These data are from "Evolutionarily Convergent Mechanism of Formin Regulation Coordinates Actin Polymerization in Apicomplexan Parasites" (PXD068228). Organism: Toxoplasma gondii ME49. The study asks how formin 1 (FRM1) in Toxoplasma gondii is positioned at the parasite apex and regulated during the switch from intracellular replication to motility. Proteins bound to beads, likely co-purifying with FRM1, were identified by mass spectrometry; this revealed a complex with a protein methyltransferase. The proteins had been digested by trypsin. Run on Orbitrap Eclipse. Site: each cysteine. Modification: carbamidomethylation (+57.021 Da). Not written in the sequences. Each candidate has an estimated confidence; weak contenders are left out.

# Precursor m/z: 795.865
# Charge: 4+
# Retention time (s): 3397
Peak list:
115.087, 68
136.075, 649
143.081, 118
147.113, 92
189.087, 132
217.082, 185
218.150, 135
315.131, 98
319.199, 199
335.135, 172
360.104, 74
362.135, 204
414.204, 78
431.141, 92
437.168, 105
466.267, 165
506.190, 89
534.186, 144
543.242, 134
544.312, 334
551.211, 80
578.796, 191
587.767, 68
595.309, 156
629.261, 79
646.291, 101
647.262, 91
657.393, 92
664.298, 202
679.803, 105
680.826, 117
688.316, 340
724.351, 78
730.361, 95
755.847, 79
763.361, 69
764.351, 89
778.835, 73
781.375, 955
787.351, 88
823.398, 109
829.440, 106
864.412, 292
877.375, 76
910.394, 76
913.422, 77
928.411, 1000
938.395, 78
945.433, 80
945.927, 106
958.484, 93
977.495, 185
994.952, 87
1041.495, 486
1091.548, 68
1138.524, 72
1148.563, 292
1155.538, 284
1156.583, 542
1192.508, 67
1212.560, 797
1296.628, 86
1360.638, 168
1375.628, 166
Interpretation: AAGDVDTSTTTTAVDEDAVGM[+15.9949]PTEGDIPKGDK (prob. 0.90)
Molecular formula: C129H210N34O57S; Calculated mass: 3179.4300 Da; Matched intensity: 25%; Bond coverage: 14 of 31; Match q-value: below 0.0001; Protein match: Transmembrane protein (TGME49_258870, S8F787); Neutral mass: 3179.431 Da; Residues the ladder does not order: G3-D4, D6-A13, D15-E16, D17-A18, G20-M21, P22-T23, G25-D26, P28-D31
Peak labels: 147.11 y1 +K, 544.31 y5, 657.39 y6 +I, 829.44 y8 +GD, 958.48 y9 +E, 1156.58 y11 +PT, 578.80 y11^2, 1360.64 y13 +GM[+15.9949], 680.83 y13^2, 730.36 y14^2 +V, 823.40 y16^2 +DA, 945.43 y18^2 +DE, 994.95 y19^2 +V, 143.08 b2 +AA, 315.13 b4 +GD, 414.20 b5 +V, 913.42 y18-64^2, 1375.63 y27-17^2, 115.09 a2, 360.10 int. DED, 431.14 int. DEDA, 945.93 y18^2 iso1
Probable co-eluting peptide: DTYGNLM[+15.9949]GEEFTAK/2 at m/z 796.35, with 217.08 b2, 218.15 y2, 319.20 y3, 437.17 b4, 466.27 y4, 551.21 b5, 595.31 y5, 664.30 b6, 724.35 y6, 781.38 y7, 928.41 y8, 1041.50 y9, 1155.54 y10, 1212.56 y11